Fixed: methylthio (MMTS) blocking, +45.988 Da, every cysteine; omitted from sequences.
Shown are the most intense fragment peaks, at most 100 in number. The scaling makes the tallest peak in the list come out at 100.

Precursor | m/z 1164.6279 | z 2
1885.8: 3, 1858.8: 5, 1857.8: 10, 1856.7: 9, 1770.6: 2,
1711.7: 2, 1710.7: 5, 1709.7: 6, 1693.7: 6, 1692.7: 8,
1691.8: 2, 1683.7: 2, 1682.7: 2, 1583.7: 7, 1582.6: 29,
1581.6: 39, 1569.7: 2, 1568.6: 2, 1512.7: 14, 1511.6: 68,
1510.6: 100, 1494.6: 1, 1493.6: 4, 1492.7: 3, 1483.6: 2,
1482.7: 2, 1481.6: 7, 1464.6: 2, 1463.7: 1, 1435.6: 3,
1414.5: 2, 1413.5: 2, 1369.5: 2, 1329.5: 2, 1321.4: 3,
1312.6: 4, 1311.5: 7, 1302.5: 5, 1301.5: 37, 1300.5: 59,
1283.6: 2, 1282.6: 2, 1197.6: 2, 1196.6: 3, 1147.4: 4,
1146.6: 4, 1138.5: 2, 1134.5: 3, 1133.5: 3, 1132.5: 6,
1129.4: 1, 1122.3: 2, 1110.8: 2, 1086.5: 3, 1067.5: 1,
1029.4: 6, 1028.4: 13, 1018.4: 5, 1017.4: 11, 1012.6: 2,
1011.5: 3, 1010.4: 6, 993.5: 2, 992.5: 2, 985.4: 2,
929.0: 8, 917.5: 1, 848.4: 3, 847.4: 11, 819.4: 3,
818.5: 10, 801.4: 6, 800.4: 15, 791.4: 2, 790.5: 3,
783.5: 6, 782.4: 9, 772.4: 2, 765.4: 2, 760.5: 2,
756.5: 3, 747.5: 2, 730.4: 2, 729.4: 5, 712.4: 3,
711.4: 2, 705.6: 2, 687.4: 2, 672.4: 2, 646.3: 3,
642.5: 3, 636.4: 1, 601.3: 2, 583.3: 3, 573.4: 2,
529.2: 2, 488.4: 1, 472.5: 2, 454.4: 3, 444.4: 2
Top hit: TGSIIFQAPLPADGISNSDAIIK, high, 99%
Molecular formula: C104H170N26O34
Calculated mass: 2327.2373 Da
Precursor mass error: +1.7 ppm
Matched intensity: 76%
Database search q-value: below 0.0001
Residues whose order the peaks leave open: T1-I5, P9-L10, P11-A12, G14-I15, S16-N17, S18-K23
Peak identities:
| m/z | ion |
|---|---|
| 1510.6 | y15 |
| 1511.6 | y15 isotope |
| 1300.5 | y13 |
| 1581.6 | y16 |
| 1301.5 | y13 isotope |
| 1582.6 | y16 isotope |
| 800.4 | b8-18 |
| 1028.4 | b10 |
| 1017.4 | y10 |
| 847.4 | y8 |
| 818.5 | b8 |
| 1857.8 | y18 isotope |
| 1856.7 | y18 |
| 782.4 | y16-18^2 |
| 929.0 | y18^2 |
| 1692.7 | y17-17 |
| 1311.5 | b13 |
| 1481.6 | b15 |
| 1132.5 | y11 |
| 1709.7 | y17 |
| 1693.7 | y17-17 isotope |
| 1010.4 | b10-18 |
| 1029.4 | b10 isotope |
| 1710.7 | y17 isotope |
| 1018.4 | y10 isotope |
| 1312.6 | b13 isotope |
| 1493.6 | y15-17 |
| 819.4 | b8 isotope |
| 1492.7 | y15-18 |
| 1133.5 | y11 isotope |
| 848.4 | y8 isotope |
| 1196.6 | b12 |
| 646.3 | y6 |
| 1282.6 | y13-18 |
| 1283.6 | y13-18 isotope |
| 1482.7 | b15 isotope |
| 1683.7 | b17 isotope |
| 1197.6 | b12 isotope |
| 1682.7 | b17 |
| 1494.6 | y15-17 isotope |

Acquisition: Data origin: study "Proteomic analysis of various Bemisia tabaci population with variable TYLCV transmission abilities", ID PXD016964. organism=Bemisia tabaci. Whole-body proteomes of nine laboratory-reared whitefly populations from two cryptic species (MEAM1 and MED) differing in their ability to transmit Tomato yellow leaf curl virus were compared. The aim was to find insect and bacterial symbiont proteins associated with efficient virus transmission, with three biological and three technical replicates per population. Experimental condition: material: whole adult insects; medium: cotton seedlings. The proteins had been digested by trypsin. For these measurements the instrument was LTQ Orbitrap Velos. Fragment tolerance: 0.5 m/z.